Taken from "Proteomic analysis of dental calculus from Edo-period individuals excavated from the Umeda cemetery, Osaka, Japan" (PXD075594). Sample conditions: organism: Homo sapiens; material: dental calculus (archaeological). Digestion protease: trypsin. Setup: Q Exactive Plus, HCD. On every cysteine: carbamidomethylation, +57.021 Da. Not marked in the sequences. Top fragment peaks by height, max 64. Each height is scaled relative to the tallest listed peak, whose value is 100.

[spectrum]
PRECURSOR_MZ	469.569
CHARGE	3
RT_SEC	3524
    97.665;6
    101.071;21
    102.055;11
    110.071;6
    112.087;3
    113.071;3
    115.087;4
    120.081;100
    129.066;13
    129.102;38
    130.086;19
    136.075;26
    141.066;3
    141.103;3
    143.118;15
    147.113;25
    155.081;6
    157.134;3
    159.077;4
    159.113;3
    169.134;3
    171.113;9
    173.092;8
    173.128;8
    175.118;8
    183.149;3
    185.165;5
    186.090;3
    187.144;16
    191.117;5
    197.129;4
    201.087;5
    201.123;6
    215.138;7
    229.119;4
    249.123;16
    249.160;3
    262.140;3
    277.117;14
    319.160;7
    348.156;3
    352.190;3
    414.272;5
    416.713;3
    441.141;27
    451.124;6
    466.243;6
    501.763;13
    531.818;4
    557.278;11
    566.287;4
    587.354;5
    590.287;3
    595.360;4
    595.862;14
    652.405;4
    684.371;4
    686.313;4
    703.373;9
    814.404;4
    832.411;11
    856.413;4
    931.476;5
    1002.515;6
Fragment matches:
147.113	y1
262.140	y2
319.160	y3
590.287	y5
703.373	y6
352.190	y6++
832.411	y7
416.713	y7++
931.476	y8
466.243	y8++
1002.515	y9
501.763	y9++
566.287	y10++
129.066	b2
129.102	y1-H2O
130.086	y1-NH3
814.404	y7-H2O
557.278	b6-H2O
686.313	b7-H2O
101.071	a2
143.118	AV-CO internal
171.113	AV internal
173.092	EA-CO internal
201.087	EA internal
201.123	VE-CO internal
229.119	VE internal
249.123	FE-CO internal
277.117	FE internal
348.156	AFE internal
102.055	imm(E)
112.087	imm(R-NH3)
120.081	imm(F)
Peptide call: GAFEAVELRDGDK
Estimated confidence: 0.99
Also possible: n/a
Modified residues: none | Calculated monoisotopic mass: 1405.6838 Da | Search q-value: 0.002 | Measured neutral mass: 1405.685 Da | Termini: one end was not made by the enzyme | Order not shown by the fragments: G1-A2, R9-D10